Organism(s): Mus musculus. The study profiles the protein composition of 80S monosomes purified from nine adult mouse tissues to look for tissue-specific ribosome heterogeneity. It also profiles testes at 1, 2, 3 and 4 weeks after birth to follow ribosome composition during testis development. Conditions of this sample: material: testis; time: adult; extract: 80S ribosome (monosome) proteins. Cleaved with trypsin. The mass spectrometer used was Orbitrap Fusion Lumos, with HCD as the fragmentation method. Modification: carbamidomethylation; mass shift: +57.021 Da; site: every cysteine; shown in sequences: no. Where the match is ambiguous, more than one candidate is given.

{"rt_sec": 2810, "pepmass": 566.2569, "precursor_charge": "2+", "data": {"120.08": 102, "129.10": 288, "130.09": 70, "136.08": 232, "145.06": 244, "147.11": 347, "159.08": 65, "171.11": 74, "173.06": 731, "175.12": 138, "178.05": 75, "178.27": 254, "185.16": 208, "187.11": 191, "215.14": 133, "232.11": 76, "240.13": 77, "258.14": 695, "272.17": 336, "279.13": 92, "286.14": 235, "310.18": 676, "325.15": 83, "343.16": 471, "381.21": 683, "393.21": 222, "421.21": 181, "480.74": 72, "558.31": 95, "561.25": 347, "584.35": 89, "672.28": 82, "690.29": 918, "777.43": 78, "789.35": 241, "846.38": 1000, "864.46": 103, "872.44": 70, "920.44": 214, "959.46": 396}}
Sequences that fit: {"(+43.01)-ELGVECEPR": 0.90}
Modified residues: carbamylation on the N-terminus
Elemental formula: C45H74N14O18S
Matched intensity: 56%
Cleavages seen: 7 of 8
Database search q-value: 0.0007
Order not fixed by the main ion series: C6-E7
Assignments:
- 175.12: y1
- 272.17: y2
- 561.25: y4
- 690.29: y5
- 789.35: y6
- 846.38: y7
- 959.46: y8
- 173.06: b1
- 286.14: b2
- 343.16: b3
- 672.28: y5-H2O
- 325.15: b3-H2O
- 145.06: a1
- 258.14: a2
- 171.11: internal-LG